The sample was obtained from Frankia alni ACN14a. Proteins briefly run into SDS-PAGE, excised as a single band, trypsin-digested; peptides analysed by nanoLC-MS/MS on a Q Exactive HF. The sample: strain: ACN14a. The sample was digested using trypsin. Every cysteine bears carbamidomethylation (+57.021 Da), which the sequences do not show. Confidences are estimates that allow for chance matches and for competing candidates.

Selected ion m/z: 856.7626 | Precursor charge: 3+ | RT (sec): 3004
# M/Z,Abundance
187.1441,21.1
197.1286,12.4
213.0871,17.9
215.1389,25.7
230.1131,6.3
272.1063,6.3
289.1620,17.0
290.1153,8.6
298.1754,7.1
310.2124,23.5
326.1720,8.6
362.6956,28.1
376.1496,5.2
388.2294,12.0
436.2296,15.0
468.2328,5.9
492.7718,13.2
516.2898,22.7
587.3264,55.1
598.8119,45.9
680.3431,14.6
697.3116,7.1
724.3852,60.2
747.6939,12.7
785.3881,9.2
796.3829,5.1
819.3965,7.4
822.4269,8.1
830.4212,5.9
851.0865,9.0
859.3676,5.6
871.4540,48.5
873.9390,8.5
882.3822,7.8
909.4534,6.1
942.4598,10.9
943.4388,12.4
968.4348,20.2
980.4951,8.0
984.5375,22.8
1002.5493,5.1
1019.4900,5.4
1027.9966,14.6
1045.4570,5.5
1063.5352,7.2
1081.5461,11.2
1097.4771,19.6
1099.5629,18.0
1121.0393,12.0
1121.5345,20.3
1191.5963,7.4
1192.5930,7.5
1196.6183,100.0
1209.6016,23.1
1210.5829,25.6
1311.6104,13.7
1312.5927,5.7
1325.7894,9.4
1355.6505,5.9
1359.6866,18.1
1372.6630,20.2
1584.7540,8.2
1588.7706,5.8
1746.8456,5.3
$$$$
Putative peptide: ITIWGNHSATQYPDIFHAQVGGR 99%
Monoisotopic mass: 2567.2670 Da
Precursor error: -0.4 ppm
Cleavages seen: 18 of 22
Source protein: Malate dehydrogenase (mdh, Q0RE66)
Protein positions: 182-204
Precursor neutral mass: 2567.266 Da
Order not shown by the fragments: I1-T2, G5-N6, G21-R23
Fragment annotation:
y3 289.1620
y4 388.2294
y5 516.2898
y6 587.3264
y7 724.3852
y7 2+ 362.6956
y8 871.4540
y8 2+ 436.2296
y9 984.5375
y9 2+ 492.7718
y10 1099.5629
y11 1196.6183
y11 2+ 598.8119
y12 1359.6866
y12 2+ 680.3431
y15 2+ 830.4212
y16 1746.8456
y16 2+ 873.9390
y17 2+ 942.4598
y19 2+ 1027.9966
y20 2+ 1121.0393
y20 3+ 747.6939
y21 3+ 785.3881
b2 215.1389
b7 822.4269
b8 909.4534
b9 980.4951
b10 1081.5461
b11 1209.6016
b12 1372.6630
b14 1584.7540
y19-NH3 2+ 1019.4900
b2-H2O 197.1286
b3-H2O 310.2124
b10-H2O 1063.5352
b11-H2O 1191.5963
b12-NH3 1355.6505
a2 187.1441
precursor-NH3 3+ 851.0865
internal-PD 213.0871
internal-TQ 230.1131
internal-PDI 326.1720
internal-YPD 376.1496
y20 2+ iso1 1121.5345
b11-H2O iso1 1192.5930